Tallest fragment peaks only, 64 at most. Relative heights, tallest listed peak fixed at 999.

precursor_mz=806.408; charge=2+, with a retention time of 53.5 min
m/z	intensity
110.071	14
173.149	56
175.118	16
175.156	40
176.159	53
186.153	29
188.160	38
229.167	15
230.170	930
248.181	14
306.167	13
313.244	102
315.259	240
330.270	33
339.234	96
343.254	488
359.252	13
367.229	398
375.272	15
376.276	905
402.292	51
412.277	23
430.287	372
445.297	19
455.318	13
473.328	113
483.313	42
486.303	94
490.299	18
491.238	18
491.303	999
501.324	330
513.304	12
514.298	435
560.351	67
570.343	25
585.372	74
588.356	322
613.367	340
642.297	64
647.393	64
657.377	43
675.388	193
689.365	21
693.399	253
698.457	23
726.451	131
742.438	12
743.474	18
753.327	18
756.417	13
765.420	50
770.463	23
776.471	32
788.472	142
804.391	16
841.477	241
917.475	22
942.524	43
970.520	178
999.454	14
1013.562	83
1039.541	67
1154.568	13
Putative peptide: (+229.16)-HFVLDEC(+47.98)DK(+229.16) (90%)
Backbone bonds with an ion: 8 of 8
Measured neutral mass: 1610.801 Da
Order not shown by the fragments: none
Peak annotations: y2 491.303, tag ion 230.170, y1 376.276, b2 514.298, b1 367.229, b3 613.367, b5 841.477, b6 970.520, b4 726.451, a1 339.234, a2 486.303, a3 585.372, y3 642.297, a6 942.524, a4 698.457, y4-H2O 753.327, y6 999.454, imm. H 110.071, y1-NH3 359.252

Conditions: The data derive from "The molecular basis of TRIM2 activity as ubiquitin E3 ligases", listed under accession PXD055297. The study's record names Homo sapiens and Mus musculus. The sample: method: TMT isobaric labelling, high pH reversed-phase fractionation, nanoLC-MS/MS DDA; fraction: fraction 10. The protease used was trypsin. Precursors were fragmented using HCD.